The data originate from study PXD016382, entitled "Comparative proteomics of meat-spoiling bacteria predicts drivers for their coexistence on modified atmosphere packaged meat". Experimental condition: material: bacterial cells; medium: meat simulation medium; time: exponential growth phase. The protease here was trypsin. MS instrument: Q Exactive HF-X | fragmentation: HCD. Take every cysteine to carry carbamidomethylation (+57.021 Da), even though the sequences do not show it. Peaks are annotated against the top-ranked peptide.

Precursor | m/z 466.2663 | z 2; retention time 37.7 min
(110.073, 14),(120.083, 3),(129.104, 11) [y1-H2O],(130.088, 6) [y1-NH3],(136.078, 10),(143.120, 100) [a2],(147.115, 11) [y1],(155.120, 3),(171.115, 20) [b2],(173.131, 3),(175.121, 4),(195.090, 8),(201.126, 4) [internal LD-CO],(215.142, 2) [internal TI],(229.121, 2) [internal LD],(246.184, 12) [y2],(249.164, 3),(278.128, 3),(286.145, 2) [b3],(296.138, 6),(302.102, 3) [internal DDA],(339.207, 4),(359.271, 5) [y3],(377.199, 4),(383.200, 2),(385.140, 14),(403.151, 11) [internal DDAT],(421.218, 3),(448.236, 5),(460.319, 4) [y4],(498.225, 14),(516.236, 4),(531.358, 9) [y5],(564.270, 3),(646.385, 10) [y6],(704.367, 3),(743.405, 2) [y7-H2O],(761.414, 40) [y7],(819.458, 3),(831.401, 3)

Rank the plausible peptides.
GLDDATIVK (prob. 99%)

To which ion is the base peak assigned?
The annotation at m/z 143.120 is a2, which stands for the first 2 residues (GL), charge 1+, minus CO.

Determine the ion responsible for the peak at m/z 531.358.
You are looking at y5 at m/z 531.358, which corresponds to the last 5 residues (ATIVK), charge 1+.